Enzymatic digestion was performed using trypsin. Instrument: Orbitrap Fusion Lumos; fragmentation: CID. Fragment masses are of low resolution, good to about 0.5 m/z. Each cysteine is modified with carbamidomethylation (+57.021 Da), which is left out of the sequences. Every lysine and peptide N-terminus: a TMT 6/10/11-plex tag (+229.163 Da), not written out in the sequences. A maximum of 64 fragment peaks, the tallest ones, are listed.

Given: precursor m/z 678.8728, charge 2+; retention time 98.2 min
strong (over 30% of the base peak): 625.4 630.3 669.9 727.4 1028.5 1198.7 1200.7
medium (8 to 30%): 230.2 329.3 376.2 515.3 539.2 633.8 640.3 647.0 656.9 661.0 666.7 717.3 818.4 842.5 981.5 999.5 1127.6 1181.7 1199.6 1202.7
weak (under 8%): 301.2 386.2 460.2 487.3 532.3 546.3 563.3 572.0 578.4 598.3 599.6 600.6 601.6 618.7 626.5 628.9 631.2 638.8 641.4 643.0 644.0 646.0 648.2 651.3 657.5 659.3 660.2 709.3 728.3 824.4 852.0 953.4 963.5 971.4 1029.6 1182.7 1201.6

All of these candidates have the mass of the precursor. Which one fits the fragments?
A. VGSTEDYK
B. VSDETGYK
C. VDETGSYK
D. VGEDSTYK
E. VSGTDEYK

It is D, VGEDSTYK. Matches among the b and y ions: 8 for A, 7 for B, 7 for C, 14 for D and 6 for E.

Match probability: 99%
Assignments:
301.2: a1+
329.3: b1+
376.2: y1+
386.2: b2+
487.3: a3+
515.3: b3+
539.2: y2+
630.3: b4+
631.2: b4+ iso1
640.3: y3+
641.4: y3+ iso1
669.9: p-H2O++
717.3: b5+
727.4: y4+
728.3: y4+ iso1
818.4: b6+
824.4: y5-H2O+
842.5: y5+
963.5: b7-H2O+
971.4: y6+
981.5: b7+
1028.5: y7+
1029.6: y7+ iso1